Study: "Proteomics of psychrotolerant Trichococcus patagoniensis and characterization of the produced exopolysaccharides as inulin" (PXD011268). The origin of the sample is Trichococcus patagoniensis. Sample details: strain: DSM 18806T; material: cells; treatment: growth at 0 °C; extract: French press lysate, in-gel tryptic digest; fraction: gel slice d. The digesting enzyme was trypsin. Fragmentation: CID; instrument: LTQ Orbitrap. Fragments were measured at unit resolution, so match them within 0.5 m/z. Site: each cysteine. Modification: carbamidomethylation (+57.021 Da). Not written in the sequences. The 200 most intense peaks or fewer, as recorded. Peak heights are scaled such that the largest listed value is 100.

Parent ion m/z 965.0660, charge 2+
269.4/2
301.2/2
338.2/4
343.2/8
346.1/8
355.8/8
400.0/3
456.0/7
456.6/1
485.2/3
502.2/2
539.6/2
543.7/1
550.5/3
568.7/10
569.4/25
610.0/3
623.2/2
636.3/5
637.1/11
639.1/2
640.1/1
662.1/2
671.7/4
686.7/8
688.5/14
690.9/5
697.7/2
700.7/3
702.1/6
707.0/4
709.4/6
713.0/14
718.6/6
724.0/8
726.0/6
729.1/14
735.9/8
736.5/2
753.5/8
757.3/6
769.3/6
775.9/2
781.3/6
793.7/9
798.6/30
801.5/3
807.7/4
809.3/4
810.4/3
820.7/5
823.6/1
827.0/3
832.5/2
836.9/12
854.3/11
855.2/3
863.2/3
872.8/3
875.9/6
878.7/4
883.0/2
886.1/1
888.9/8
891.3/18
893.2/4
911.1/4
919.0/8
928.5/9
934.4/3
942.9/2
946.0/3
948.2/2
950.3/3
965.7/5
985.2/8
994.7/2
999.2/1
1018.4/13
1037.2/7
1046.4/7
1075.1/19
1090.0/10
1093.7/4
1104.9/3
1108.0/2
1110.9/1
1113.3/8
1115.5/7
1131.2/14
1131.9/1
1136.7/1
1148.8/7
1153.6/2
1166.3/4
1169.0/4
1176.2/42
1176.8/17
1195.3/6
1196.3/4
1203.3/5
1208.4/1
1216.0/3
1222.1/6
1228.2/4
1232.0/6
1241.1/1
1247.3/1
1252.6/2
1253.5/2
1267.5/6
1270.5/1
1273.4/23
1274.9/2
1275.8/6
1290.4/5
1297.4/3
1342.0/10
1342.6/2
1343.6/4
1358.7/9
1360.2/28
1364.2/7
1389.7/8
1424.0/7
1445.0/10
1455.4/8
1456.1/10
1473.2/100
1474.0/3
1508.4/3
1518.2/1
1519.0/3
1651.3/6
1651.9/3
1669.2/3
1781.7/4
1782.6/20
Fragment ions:
y4 456.0
y5 569.4
y7 798.6
y9 1018.4
y10 1075.1
y11 1176.8
y13 1389.7
b7 753.5
b8 854.3
b11 1131.2
b17 1782.6
y7-17 781.3
b6-18 636.3
b6-17 637.1
b10-18 950.3
b13-17 1343.6
b8 13C 855.2
Plausible peptides:
* ALLLENVTGGYTQLPVIK	99%
Mods: none
Calculated monoisotopic mass: 1928.0983 Da
Error: +9.9 ppm
Matched intensity: 21%
Cleavages seen: 8 of 17
Source protein: ABC-2 type transport system ATP-binding protein (C8U37_10140, A0A2T5IQV8)
Organism: Trichococcus patagoniensis
Order not shown by the fragments: A1-E5, N6-V7, G10-Y11, T12-Q13, P15-I17